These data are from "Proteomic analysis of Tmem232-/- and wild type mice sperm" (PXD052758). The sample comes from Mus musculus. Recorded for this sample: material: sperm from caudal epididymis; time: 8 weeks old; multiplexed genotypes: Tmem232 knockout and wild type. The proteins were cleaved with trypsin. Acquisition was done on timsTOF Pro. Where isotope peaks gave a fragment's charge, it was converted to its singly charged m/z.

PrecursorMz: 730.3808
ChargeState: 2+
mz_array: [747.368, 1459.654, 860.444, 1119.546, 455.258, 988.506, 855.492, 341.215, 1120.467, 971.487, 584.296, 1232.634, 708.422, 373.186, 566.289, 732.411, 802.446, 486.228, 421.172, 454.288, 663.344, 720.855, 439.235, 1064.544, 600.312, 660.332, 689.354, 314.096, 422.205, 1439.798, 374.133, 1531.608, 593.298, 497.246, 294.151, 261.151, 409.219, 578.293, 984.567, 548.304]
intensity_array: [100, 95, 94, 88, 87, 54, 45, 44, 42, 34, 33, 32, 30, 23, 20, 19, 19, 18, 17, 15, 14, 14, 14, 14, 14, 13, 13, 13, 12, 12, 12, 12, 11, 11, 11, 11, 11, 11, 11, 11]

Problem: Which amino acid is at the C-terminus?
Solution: Residue: lysine (K).

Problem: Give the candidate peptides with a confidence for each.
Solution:
#1 NILMQLYEPNPK [confident]

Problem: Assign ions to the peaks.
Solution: y4 at 455.258; y5 +E at 584.296; y6 +Y at 747.368; y7 +L at 860.444; y8 +Q at 988.506; y9 +M at 1119.546; y10 +L at 1232.634; b3 +NIL at 341.215; b5 +MQ at 600.312; y5-H2O at 566.289; y7-NH3(2+) at 422.205; y8-NH3 at 971.487; int(LMQ) at 373.186

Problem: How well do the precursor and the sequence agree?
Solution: Referenced to the computed m/z of 730.3843, the error is -4.8 ppm.

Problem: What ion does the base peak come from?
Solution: mz=747.368; ion=y6; description=the last 6 residues (YEPNPK), charge 1+

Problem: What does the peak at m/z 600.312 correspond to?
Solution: Peak at m/z 600.312, assigned b5: the first 5 residues (NILMQ), charge 1+.

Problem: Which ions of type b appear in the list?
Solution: b3 and b5.